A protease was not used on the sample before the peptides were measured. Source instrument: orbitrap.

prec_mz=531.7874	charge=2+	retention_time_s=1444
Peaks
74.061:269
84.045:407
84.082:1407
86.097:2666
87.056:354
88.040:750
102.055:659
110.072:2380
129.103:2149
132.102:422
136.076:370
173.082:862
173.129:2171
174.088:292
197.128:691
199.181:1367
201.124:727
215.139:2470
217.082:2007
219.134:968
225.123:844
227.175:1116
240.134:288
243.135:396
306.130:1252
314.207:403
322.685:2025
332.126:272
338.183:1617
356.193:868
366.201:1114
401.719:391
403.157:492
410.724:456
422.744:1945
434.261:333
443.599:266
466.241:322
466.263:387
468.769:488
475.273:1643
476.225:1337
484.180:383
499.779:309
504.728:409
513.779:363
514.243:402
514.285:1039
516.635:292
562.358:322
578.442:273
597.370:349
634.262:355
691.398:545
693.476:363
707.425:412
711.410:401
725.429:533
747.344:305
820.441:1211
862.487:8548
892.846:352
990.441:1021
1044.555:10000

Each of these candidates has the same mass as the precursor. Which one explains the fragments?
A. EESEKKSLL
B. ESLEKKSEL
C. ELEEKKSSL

Select C (ELEEKKSSL).

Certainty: very high
Fragment matches:
m/z 84.045: Imm-E-H2O
m/z 84.082: Imm-K-NH3
m/z 86.097: Imm-L/I
m/z 102.055: a1
m/z 132.102: y1
m/z 201.124: y2-H2O
m/z 215.139: a2
m/z 219.134: y2
m/z 225.123: b2-H2O
m/z 243.135: b2
m/z 401.719: y7-H2O^2
m/z 410.724: y7^2
m/z 434.261: y4
m/z 466.241: b8^2
m/z 562.358: y5
m/z 691.398: y6
m/z 820.441: y7